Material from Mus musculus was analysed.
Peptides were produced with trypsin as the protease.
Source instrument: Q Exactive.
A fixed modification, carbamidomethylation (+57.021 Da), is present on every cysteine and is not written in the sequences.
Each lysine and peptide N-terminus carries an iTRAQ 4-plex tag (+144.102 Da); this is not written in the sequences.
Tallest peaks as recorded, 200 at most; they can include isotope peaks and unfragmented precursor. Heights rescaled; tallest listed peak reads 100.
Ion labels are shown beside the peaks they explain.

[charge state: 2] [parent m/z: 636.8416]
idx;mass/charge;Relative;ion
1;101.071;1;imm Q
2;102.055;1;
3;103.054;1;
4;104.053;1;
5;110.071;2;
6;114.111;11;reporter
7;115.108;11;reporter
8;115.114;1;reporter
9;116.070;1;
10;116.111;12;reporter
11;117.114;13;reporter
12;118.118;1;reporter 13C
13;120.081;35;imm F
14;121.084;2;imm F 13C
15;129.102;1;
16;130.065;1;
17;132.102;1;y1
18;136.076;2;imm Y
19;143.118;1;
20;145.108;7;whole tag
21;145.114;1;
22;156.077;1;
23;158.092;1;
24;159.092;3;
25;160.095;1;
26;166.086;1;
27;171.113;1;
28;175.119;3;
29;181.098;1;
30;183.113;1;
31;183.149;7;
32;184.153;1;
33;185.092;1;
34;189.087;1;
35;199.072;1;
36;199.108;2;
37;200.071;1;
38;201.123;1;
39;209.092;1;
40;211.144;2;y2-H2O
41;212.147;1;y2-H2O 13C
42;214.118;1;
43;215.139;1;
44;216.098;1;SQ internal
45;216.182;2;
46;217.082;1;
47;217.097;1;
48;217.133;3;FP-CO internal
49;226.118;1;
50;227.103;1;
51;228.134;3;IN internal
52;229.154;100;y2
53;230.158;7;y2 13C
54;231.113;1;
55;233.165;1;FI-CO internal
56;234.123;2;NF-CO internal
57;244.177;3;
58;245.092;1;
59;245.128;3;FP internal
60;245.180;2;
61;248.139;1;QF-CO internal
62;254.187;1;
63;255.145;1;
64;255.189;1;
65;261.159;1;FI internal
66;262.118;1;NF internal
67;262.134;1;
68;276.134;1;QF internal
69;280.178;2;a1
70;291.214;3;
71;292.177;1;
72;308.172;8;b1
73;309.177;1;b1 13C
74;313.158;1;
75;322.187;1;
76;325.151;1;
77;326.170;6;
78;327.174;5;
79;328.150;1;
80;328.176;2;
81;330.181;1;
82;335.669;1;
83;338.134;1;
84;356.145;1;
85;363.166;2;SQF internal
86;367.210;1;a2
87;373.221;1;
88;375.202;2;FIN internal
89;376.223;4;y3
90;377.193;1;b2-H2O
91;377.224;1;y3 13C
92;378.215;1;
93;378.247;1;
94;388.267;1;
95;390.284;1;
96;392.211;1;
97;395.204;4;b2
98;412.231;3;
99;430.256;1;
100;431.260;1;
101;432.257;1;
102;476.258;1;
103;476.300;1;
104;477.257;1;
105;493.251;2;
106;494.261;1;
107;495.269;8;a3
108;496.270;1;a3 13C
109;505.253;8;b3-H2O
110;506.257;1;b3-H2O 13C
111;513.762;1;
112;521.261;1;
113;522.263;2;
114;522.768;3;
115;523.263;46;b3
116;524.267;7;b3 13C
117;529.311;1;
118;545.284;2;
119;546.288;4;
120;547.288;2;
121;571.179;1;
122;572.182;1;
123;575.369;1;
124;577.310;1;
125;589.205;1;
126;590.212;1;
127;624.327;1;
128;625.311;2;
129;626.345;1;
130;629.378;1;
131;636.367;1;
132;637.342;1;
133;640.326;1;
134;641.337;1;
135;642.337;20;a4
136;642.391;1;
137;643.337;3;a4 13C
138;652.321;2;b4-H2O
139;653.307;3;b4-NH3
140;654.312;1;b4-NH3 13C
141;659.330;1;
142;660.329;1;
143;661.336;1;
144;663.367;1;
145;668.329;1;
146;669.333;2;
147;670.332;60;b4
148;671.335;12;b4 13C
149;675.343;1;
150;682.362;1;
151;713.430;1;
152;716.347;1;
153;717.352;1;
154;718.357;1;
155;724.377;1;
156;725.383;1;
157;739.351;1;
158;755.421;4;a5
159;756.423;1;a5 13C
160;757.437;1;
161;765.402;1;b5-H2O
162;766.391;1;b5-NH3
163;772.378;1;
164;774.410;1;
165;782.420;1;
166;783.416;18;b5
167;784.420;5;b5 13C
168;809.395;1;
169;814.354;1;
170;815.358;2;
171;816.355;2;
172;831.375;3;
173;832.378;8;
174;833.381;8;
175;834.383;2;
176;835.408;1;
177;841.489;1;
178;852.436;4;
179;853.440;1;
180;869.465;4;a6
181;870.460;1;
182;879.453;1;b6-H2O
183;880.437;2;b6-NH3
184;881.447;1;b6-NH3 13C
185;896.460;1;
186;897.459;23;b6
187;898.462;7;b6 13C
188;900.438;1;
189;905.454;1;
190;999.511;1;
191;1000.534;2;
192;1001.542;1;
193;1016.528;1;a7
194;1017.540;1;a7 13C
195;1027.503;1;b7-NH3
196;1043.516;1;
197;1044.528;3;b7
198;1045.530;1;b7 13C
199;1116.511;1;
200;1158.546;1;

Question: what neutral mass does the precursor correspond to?
By the relation M = (m/z − 1.00728) × 2, M is 1271.669 Da.

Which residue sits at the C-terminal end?
The residue is leucine or isoleucine (L/I).

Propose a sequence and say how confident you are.
YSQFINFPI
Confidence: almost certain, 99%

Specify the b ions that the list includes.
b1, b2, b3, b4, b5, b6 and b7.

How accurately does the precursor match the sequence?
The theoretical m/z is 636.8409, which gives an error of +1.1 ppm.

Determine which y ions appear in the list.
y1, y2 and y3.

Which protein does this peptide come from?
Endoplasmin (Hsp90b1, P08113), residues 271 to 279.